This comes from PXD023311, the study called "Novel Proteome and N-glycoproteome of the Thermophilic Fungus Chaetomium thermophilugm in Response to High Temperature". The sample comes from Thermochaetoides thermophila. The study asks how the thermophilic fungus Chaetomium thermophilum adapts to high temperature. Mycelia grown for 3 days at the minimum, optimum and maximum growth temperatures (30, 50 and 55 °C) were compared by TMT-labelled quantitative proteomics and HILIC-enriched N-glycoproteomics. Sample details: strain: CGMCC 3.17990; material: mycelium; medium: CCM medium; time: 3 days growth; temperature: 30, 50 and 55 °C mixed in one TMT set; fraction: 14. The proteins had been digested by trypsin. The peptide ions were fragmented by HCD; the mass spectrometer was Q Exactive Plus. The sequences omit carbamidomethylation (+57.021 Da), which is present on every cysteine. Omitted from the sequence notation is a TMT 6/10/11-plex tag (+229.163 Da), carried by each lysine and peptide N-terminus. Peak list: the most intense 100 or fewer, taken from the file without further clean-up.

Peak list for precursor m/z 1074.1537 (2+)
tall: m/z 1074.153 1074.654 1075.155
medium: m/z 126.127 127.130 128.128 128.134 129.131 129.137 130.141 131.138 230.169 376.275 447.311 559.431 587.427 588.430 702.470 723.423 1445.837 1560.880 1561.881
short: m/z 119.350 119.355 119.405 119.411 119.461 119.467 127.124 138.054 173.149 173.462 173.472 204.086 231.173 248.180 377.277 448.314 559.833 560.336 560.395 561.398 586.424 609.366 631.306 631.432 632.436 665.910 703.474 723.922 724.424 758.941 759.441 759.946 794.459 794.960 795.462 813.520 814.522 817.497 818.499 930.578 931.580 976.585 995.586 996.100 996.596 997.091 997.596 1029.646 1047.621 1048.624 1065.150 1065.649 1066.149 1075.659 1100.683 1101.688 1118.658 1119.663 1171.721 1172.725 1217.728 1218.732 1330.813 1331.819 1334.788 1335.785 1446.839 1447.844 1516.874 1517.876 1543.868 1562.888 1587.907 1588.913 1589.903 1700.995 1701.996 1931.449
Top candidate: KPEYAAVLDAAIAK
Assignment confidence: secure, 99%
Modified residues: only the fixed ones
Molecular formula: C91[13C]12H170N19[15N]3O26
Error: -1.9 ppm
Backbone bonds with an ion: 12 of 13
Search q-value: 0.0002
Protein's organism: Chaetomium thermophilum
Measured neutral mass: 2146.293 Da
Assigned peaks:
mz,ion
126.127,reporter
127.124,reporter
127.130,reporter
128.128,reporter
128.134,reporter
129.131,reporter
129.137,reporter
130.141,reporter
131.138,reporter
230.169,whole tag
231.173,whole tag M+1
376.275,y(1)
377.277,y(1) M+1
447.311,y(2)
448.314,y(2) M+1
559.431,a(1)
560.395,y(3)
561.398,y(3) M+1
587.427,b(1)
588.430,b(1) M+1
609.366,b(7)^2
631.306,PEYAAV internal
631.432,y(4)
632.436,y(4) M+1
665.910,b(8)^2
702.470,y(5)
703.474,y(5) M+1
723.423,b(9)^2
723.922,b(9)^2 M+1
724.424,b(9)^2 M+2
758.941,b(10)^2
759.441,b(10)^2 M+1
759.946,b(10)^2 M+2
794.459,b(11)^2
794.960,b(11)^2 M+1
795.462,b(11)^2 M+2
813.520,b(3)
814.522,b(3) M+1
817.497,y(6)
818.499,y(6) M+1
930.578,y(7)
931.580,y(7) M+1
976.585,b(4)
1029.646,y(8)
1047.621,b(5)
1048.624,b(5) M+1
1065.150,p-H2O^2
1065.649,p-H2O^2 M+1
1066.149,p-H2O^2 M+2
1074.153,p^2
1074.654,p^2 M+1
1075.155,p^2 M+2
1075.659,p^2 M+3
1100.683,y(9)
1101.688,y(9) M+1
1118.658,b(6)
1119.663,b(6) M+1
1171.721,y(10)
1172.725,y(10) M+1
1217.728,b(7)
1218.732,b(7) M+1
1330.813,b(8)
1331.819,b(8) M+1
1334.788,y(11)
1335.785,y(11) M+1
1445.837,b(9)
1446.839,b(9) M+1
1447.844,b(9) M+2
1516.874,b(10)
1517.876,b(10) M+1
1560.880,y(13)
1561.881,y(13) M+1
1562.888,y(13) M+2
1587.907,b(11)
1588.913,b(11) M+1
1589.903,b(11) M+2
1700.995,b(12)
1701.996,b(12) M+1